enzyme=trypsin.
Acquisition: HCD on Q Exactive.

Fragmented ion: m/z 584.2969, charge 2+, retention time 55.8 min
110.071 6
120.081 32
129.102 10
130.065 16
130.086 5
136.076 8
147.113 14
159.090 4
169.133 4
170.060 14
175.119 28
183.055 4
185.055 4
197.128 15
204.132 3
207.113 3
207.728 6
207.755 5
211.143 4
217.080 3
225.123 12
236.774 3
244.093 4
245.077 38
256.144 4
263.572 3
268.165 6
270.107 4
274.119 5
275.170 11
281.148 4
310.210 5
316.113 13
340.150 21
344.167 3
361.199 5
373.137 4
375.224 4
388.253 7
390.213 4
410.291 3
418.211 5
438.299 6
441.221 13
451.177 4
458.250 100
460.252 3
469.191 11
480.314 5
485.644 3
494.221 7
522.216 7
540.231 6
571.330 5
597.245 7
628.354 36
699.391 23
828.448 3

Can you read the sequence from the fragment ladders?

The 2+ precursor at m/z 584.2969 corresponds to a neutral mass of 1166.579 Da.

y fragments, read from the C-terminus, starting with one water and one proton (19.018):
y1 175.119: +156.101 = R
y2 361.199: +186.080 = W
y3 458.250: +97.051 = P
y4 571.330: +113.080 = L/I
y5 628.354: +57.024 = G
y6 699.391: +71.037 = A
From the end of the y ladder to the whole peptide (MH+): 468.20 = a gap of unknown composition

Reading the b ions from the N-terminus, with a proton (1.007) as the start:
b ion 225.123: +224.116 = a gap of unknown composition
b ion 340.150: +115.027 = D
b ion 469.191: +129.041 = E
b ion 540.231: +71.040 = A
b ion 597.245: +57.014 = G

These steps get as far as [224.116]DEAGLPWR, leaving the gaps open. L = Leu or Ile.

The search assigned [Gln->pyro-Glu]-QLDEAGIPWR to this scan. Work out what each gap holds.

The gap of 224.116 is [Gln->pyro-Glu]-QL, calculated 224.116.
Whole peptide: calculated 1166.572 Da, measured 1166.579.

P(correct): 99%
Identified fragments: 458.25 [y(3)], 245.08 [internal DE], 628.35 [y(5)], 175.12 [y(1)], 699.39 [y(6)], 340.15 [b(3)], 197.13 [a(2)], 316.11 [internal DEA], 441.22 [y(3)-NH3], 225.12 [b(2)], 469.19 [b(4)], 522.22 [b(5)-H2O], 597.25 [b(6)], 540.23 [b(5)], 268.17 [internal GIP], 361.20 [y(2)], 571.33 [y(4)], 373.14 [internal DEAG], 451.18 [b(4)-H2O], 159.09 [immonium W], 211.14 [internal IP], 344.17 [y(2)-NH3], 217.08 [internal DE-CO], 207.11 [b(2)-H2O]